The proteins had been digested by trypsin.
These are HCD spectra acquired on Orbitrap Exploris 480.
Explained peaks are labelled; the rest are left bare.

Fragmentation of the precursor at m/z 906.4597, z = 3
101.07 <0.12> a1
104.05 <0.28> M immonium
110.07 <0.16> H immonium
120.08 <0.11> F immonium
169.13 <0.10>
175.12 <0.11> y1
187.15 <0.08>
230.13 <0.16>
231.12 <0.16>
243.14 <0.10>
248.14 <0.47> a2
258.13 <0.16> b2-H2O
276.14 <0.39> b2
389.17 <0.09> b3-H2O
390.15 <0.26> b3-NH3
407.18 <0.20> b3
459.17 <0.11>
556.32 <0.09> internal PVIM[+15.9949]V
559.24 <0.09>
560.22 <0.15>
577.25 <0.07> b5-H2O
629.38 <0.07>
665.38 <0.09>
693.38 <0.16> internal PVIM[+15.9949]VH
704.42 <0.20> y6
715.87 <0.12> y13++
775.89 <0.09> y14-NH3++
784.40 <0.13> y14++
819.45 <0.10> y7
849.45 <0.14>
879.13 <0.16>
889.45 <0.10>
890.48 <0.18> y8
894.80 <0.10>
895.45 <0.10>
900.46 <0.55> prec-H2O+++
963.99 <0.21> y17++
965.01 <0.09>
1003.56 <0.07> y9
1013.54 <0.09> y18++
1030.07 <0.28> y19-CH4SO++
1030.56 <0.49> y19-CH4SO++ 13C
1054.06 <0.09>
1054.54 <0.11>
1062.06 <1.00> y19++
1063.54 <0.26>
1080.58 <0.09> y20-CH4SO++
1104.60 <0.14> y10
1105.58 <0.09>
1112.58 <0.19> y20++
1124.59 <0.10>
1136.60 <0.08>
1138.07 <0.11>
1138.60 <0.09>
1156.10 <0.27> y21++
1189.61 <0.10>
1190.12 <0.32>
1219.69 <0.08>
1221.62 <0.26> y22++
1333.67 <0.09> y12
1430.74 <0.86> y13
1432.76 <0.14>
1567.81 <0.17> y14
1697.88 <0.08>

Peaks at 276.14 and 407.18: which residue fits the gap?
The gap amounts to 131.04; the matching residue is methionine (M) at residue mass 131.04.

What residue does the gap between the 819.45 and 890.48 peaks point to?
With a residue mass of 71.04, alanine (A) matches the gap of 71.03.

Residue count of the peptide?
The peptide has 24 residues.

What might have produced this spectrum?
1. QFMSTPVIM[+15.9949]VHPNDTIADTIALMR 99%